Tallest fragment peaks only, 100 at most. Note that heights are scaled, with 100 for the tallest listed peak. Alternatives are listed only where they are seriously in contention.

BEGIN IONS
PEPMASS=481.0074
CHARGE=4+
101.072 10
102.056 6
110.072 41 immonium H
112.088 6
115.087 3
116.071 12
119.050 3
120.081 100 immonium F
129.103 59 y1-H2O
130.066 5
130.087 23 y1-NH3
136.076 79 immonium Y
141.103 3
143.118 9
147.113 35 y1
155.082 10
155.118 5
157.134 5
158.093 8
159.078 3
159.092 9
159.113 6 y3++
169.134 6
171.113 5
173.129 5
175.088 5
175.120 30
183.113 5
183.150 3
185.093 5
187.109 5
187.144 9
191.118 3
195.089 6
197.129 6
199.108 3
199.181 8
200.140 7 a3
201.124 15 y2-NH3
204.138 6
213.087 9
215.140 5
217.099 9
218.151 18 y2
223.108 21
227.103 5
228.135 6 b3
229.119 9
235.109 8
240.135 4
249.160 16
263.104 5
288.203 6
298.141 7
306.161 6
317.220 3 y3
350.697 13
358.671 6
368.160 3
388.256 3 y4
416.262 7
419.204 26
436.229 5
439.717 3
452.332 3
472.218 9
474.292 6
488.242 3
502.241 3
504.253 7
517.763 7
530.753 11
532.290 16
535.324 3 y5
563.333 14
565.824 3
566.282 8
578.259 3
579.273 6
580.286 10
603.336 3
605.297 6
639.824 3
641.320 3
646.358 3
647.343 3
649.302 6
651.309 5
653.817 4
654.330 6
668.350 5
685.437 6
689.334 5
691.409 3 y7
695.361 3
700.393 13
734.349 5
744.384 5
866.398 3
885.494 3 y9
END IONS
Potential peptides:
- GGLPPGSYGLHGHGVFAVAK 0.90
Monoisotopic mass: 1920.0006 Da
Precursor error: -0.1 ppm
Intensity explained: 42%
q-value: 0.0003
Source protein: Altered inheritance of mitochondria protein 21 (NCU04757, Q7S696)
Position in protein: 231-250
Organism: Neurospora crassa
Measured neutral mass: 1920.000 Da
Residues the ladder does not order: G1-L3, P4-H11, G12-H13, G14-V15

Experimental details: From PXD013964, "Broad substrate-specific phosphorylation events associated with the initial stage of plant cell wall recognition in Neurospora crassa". The sample was sourced from Neurospora crassa. The sample: strain: FGSC 2489; genotype: wild type; medium: Vogel's salts, pre-grown on 2% sucrose; treatment: cellobiose; dose: 0.5%; time: 2 minute. The proteins were cleaved with trypsin. The peptides were measured on Q Exactive.